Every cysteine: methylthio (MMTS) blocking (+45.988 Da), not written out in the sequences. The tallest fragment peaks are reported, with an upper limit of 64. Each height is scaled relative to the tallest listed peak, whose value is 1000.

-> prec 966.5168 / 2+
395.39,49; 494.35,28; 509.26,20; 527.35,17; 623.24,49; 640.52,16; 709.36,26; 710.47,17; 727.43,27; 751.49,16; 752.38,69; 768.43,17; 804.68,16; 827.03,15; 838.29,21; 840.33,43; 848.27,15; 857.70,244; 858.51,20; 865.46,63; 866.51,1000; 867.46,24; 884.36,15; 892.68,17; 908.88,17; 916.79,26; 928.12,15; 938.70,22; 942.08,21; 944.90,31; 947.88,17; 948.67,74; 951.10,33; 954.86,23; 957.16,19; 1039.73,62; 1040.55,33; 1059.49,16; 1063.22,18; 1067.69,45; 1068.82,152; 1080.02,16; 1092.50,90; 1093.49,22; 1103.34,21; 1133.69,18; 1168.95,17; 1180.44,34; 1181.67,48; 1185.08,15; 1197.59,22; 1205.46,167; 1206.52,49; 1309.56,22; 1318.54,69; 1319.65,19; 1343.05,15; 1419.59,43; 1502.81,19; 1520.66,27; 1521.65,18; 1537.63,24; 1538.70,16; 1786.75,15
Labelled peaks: 494.35 y(4), 623.24 y(5), 752.38 y(6), 865.46 y(7), 1092.50 y(9), 1205.46 y(10), 1318.54 y(11), 1419.59 y(12), 866.51 y(15)²⁺, 727.43 b(7), 840.33 b(8), 1067.69 b(10), 1309.56 b(12), 1537.63 b(14), 857.70 y(15)-H2O²⁺, 709.36 b(7)-H2O, 1093.49 y(9) M+1, 1206.52 y(10) M+1, 1319.65 y(11) M+1, 1538.70 b(14) M+1
Possible peptides:
#1 VTPNTTILQVLEEVCVK (confidence 99%)
Chemical formula: C84H146N20O27S2
Calculated mass: 1931.0108 Da
Explained intensity: 65%
Backbone bonds with an ion: 10 of 16
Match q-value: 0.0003
Observed mass: 1931.019 Da
Order not shown by the fragments: V1-T2, P3-T5, Q9-V10, C15-K17

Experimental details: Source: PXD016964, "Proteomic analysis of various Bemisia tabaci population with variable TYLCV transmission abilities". This one is from Bemisia tabaci. Whole-body proteomes of nine laboratory-reared whitefly populations from two cryptic species (MEAM1 and MED) differing in their ability to transmit Tomato yellow leaf curl virus were compared. The aim was to find insect and bacterial symbiont proteins associated with efficient virus transmission, with three biological and three technical replicates per population. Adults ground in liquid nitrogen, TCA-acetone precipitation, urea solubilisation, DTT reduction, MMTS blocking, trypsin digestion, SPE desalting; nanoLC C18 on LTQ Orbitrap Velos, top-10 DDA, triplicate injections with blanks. The sample: material: whole adult insects; medium: cotton seedlings. The sample was digested using trypsin. Data were collected on LTQ Orbitrap Velos. Fragments were measured at unit resolution, so match them within 0.5 m/z.